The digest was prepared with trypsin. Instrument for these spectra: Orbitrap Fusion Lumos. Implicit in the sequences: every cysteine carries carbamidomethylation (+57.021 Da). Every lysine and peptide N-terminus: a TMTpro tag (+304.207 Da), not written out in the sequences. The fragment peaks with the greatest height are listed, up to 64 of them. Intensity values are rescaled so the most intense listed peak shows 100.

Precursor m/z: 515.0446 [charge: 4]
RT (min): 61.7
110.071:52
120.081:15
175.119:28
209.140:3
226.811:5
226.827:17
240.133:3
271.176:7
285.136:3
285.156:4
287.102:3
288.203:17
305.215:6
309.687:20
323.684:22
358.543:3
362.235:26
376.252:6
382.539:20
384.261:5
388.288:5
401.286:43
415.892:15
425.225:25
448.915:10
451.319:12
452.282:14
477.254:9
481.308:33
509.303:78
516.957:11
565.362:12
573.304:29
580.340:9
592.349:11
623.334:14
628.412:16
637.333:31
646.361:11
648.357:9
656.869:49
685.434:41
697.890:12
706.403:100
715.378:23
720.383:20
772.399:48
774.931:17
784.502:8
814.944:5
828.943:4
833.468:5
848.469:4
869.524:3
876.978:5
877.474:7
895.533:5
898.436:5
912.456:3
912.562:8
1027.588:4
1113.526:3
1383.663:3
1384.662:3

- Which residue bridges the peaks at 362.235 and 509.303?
  Here the gap is 147.068, a match for phenylalanine (F) with its residue mass of 147.068.

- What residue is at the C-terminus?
  Residue: arginine (R).

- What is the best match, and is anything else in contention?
  1) GFHVERDQVGNILIR - 99%

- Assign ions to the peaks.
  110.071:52 imm H
120.081:15 imm F
175.119:28 y1
209.140:3 none
226.811:5 none
226.827:17 none
240.133:3 none
271.176:7 y2-NH3
285.136:3 int. FH
285.156:4 int. QVG
287.102:3 none
288.203:17 y2
305.215:6 intact tag
309.687:20 none
323.684:22 b3++
358.543:3 none
362.235:26 b1
376.252:6 none
382.539:20 b7+++
384.261:5 y3-NH3
388.288:5 none
401.286:43 y3
415.892:15 none
425.225:25 b8+++
448.915:10 none
451.319:12 none
452.282:14 none
477.254:9 b10+++
481.308:33 a2
509.303:78 b2
516.957:11 y13+++
565.362:12 none
573.304:29 b7++
580.340:9 none
592.349:11 y10++
623.334:14 none
628.412:16 y5
637.333:31 b8++
646.361:11 b3
648.357:9 y11-NH3++
656.869:49 y11++
685.434:41 y6
697.890:12 y12-NH3++
706.403:100 y12++
715.378:23 b10++
720.383:20 none
772.399:48 b11++
774.931:17 y13++
784.502:8 y7
814.944:5 none
828.943:4 b12++
833.468:5 none
848.469:4 y14++
869.524:3 none
876.978:5 b13-NH3++
877.474:7 b13-NH3++ M+1
895.533:5 y8-NH3
898.436:5 none
912.456:3 none
912.562:8 y8
1027.588:4 y9
1113.526:3 none
1383.663:3 none
1384.662:3 none

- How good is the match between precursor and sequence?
  The error is -0.5 ppm, given a calculated m/z of 515.0448.

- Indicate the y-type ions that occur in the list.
  y1, y2, y3, y5, y6, y7, y8, y9, y10, y11, y12, y13 and y14.